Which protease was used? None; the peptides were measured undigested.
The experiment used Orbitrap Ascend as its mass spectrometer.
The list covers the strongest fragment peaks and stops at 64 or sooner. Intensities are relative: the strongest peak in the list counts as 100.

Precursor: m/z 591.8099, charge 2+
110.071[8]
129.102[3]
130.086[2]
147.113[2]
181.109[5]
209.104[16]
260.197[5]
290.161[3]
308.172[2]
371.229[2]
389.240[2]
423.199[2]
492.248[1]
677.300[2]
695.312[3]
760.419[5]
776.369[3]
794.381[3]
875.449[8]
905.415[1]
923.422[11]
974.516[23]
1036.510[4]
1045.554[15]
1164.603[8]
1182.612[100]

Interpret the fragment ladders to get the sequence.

The precursor at m/z 591.8099, charge 2+, has a neutral mass of 1181.605 Da.

y-ion series, C-terminus onward, starting at 19.018 (water plus a proton):
y1 147.113: +128.095 = K
y2 260.197: +113.084 = L/I
y3 389.240: +129.043 = E
y 760.419: +371.179 = a stretch of undetermined residues
y 875.449: +115.030 = D
y 974.516: +99.067 = V
y 1045.554: +71.038 = A
MH+ minus the last y ion: 137.06 = H

b ladder as read from the N-terminus, with a proton (1.007) as the base:
b2 209.104: +208.097 = maybe A + H; order not shown
b3 308.172: +99.068 = V
b4 423.199: +115.027 = D
b 695.312: +272.113 = a stretch of undetermined residues
b 794.381: +99.069 = V
b 923.422: +129.041 = E
b 1036.510: +113.088 = L/I
Taking water and the last b ion from MH+ leaves 128.09 = K

Sequence with mass gaps: HAVD[272.113 Da]VELK. L = Leu or Ile.

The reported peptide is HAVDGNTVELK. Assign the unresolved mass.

272.113 = GNT (calculated 272.112)
Whole peptide: calculated 1181.604 Da, measured 1181.605.

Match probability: 99%
Assigned peaks:
  1182.61 precursor
  974.52 y9
  209.10 b2
  1045.55 y10
  923.42 b9
  110.07 imm. H
  875.45 y8
  260.20 y2
  181.11 a2
  760.42 y7
  1036.51 b10
  776.37 b8-H2O
  695.31 b7
  794.38 b8
  129.10 y1-H2O
  290.16 b3-H2O
  147.11 y1
  130.09 y1-NH3
  308.17 b3
  423.20 b4
  677.30 b7-H2O
  371.23 y3-H2O
  389.24 y3
  905.42 b9-H2O